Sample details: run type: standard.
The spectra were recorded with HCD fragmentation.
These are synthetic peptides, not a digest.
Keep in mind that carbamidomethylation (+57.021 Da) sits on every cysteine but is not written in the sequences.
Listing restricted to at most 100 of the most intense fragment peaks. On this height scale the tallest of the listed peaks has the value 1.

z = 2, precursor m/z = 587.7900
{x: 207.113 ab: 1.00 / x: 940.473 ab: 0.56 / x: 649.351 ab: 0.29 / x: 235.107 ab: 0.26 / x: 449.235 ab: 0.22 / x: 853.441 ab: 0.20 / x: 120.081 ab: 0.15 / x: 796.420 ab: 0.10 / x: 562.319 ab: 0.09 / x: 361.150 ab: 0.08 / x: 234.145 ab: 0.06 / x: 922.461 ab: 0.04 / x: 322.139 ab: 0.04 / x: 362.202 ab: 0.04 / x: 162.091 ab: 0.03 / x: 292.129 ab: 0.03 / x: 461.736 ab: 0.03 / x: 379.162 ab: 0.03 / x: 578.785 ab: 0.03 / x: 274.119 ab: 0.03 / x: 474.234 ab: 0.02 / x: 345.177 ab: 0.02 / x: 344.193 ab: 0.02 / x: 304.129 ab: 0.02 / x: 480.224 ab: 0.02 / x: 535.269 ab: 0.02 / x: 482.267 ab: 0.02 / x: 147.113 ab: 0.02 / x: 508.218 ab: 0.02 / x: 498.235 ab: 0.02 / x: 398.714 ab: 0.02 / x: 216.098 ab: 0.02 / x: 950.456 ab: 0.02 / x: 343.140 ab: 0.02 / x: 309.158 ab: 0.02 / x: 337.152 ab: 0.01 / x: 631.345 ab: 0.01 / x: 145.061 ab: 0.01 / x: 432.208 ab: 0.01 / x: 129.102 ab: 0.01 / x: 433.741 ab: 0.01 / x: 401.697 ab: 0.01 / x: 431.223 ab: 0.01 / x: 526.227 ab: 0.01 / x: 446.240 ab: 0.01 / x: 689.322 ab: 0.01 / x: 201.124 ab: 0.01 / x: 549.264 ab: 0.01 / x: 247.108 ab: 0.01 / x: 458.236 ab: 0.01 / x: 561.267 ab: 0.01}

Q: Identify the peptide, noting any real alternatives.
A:
- SFSGFSISQSK (0.99)

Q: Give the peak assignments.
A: 120.081 imm F, 129.102 y1-H2O, 145.061 SG internal, 147.113 y1, 201.124 SI internal, 207.113 a2, 216.098 SQ internal, 234.145 y2, 235.107 b2, 274.119 FSG-H2O internal, 292.129 FSG internal, 304.129 b3-H2O, 322.139 b3, 344.193 y3-H2O, 345.177 y3-NH3, 361.150 b4-H2O, 362.202 y3, 379.162 b4, 398.714 y7^2+, 431.223 y4-H2O, 432.208 y4-NH3, 449.235 y4, 461.736 y9-H2O^2+, 498.235 a5, 508.218 b5-H2O, 526.227 b5, 535.269 y10-H2O^2+, 562.319 y5, 578.785 precursor-H2O^2+, 631.345 y6-H2O, 649.351 y6, 796.420 y7, 853.441 y8, 922.461 y9-H2O, 940.473 y9

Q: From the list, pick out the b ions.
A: b2, b3, b4 and b5.

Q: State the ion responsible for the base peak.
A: The annotation at m/z 207.113 is a2, which stands for the first 2 residues (SF), charge 1+, minus CO.

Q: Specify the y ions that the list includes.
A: y1, y2, y3, y4, y5, y6, y7, y8 and y9.

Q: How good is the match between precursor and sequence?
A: The error is -1.0 ppm relative to the theoretical m/z of 587.7906.